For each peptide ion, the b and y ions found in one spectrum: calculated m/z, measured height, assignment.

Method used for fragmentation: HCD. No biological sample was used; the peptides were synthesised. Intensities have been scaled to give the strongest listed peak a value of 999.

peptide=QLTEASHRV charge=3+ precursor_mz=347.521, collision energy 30
206.127 310 y(3)²⁺
242.150 30 b(2)
249.643 330 y(4)²⁺
274.187 260 y(2)
285.161 300 y(5)²⁺
349.683 140 y(6)²⁺
400.206 300 y(7)²⁺
411.246 579 y(3)
456.749 10 y(8)²⁺
462.238 30 b(8)²⁺
498.278 839 y(4)
569.315 999 y(5)
698.358 210 y(6)
799.406 50 y(7)

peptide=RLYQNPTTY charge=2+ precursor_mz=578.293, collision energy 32
182.081 290 y(1)
270.192 30 b(2)
281.161 30 b(4)²⁺
283.129 270 y(2)
338.182 70 b(5)²⁺
433.256 90 b(3)
437.233 10 b(7)²⁺
481.229 70 y(4)
561.314 280 b(4)
675.357 999 b(5)
873.458 190 b(7)
974.505 70 b(8)

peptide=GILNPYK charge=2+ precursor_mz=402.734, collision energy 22
147.113 20 y(1)
171.113 190 b(2)
284.197 40 b(3)
310.176 20 y(2)
317.682 50 y(5)²⁺
374.224 10 y(6)²⁺
407.229 250 y(3)
521.272 200 y(4)
634.356 999 y(5)

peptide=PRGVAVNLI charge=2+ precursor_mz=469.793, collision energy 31
132.102 140 y(1)
241.148 20 b(5)²⁺
245.186 120 y(2)
254.161 30 b(2)
290.682 50 b(6)²⁺
347.703 150 b(7)²⁺
404.245 40 b(8)²⁺
410.251 50 b(4)
481.288 310 b(5)
580.357 330 b(6)
694.399 999 b(7)
807.484 120 b(8)